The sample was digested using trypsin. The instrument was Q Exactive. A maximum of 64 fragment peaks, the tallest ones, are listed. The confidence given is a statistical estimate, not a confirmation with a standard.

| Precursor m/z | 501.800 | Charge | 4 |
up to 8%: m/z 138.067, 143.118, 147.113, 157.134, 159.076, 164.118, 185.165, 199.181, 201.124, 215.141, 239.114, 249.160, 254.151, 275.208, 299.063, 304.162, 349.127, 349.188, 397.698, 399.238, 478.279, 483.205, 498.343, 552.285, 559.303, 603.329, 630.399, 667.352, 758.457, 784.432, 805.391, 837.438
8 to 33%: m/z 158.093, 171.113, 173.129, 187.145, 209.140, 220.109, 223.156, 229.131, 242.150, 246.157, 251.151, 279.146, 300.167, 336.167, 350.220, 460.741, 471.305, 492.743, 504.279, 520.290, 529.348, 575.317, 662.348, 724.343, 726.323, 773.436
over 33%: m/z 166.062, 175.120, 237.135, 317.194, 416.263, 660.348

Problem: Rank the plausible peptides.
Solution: VHIQKGNDKILGATIVAAR, probability 99%

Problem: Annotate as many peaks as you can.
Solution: 175.120: y1, 246.157: y2, 317.194: y3, 416.263: y4, 529.348: y5, 630.399: y6, 758.457: y8, 237.135: b2, 350.220: b3, 478.279: b4, 158.093: y1-NH3, 229.131: y2-NH3, 300.167: y3-NH3, 399.238: y4-NH3, 209.140: a2, 143.118: int(LG-CO), 171.113: int(LG), 187.145: int(TI-CO), 215.141: int(TI), 223.156: int(HI-CO), 242.150: int(IQ), 251.151: int(HI)

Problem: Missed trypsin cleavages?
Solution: 2 left uncut: after K5 and K9.